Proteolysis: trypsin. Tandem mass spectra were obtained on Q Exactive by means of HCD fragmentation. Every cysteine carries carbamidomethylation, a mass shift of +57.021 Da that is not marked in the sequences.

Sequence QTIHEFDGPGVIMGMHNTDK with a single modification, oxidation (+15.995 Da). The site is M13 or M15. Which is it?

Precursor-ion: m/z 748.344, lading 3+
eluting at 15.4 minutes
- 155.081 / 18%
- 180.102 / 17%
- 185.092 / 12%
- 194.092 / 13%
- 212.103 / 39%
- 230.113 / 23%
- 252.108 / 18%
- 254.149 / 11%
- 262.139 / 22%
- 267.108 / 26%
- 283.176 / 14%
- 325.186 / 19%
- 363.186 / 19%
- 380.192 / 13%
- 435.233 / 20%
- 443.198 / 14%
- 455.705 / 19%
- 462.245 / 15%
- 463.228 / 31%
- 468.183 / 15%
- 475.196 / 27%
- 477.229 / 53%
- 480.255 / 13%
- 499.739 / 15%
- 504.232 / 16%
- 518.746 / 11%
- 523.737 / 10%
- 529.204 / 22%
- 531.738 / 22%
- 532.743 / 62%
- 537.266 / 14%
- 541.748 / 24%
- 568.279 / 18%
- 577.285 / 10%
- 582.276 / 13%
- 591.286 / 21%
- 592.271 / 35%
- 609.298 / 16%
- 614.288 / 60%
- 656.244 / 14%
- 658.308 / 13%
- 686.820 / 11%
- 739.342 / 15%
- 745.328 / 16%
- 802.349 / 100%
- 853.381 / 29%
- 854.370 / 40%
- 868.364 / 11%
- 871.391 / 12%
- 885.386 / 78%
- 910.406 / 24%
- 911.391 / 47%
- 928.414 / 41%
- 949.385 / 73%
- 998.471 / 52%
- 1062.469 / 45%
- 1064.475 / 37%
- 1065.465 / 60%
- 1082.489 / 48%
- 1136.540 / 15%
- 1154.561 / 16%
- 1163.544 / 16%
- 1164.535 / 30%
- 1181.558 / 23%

Evidence: y6 at 745.328 and y7 at 802.349. Fits M13. Does not fit M15. The modification resides on M13; written in full, QTIHEFDGPGVIM[Oxidation]GMHNTDK.

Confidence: 99%
Ions assigned: y2 = 262.14 | y3 = 363.19 | y4 = 477.23 | y5 = 614.29 | y6 = 745.33 | y7 = 802.35 | y8 = 949.39 | y8^2 = 475.20 | y9 = 1062.47 | y9^2 = 531.74 | y12^2 = 658.31 | y13^2 = 686.82 | b2 = 230.11 | b4 = 480.26 | b5 = 609.30 | b7 = 871.39 | b8 = 928.41 | b10 = 1082.49 | b10^2 = 541.75 | b11 = 1181.56 | b11^2 = 591.29 | y8-64 = 885.39 | y8-64^2 = 443.20 | y9-64 = 998.47 | y9-64^2 = 499.74 | y11-64 = 1154.56 | b2-18 = 212.10 | b3-18 = 325.19 | b4-18 = 462.25 | b4-17 = 463.23 | b5-17 = 592.27 | b6-17 = 739.34 | b7-18 = 853.38 | b7-17 = 854.37 | b8-18 = 910.41 | b8-17 = 911.39 | b8-18^2 = 455.71 | b9-18^2 = 504.23 | b10-18 = 1064.48 | b10-17 = 1065.47 | b10-18^2 = 532.74 | b11-18 = 1163.54 | b11-17 = 1164.54 | b11-18^2 = 582.28 | int GP = 155.08 | int HN = 252.11 | int PGV = 254.15 | int HE = 267.11 | int IHE = 380.19 | int HNTD = 468.18 | int HEFD = 529.20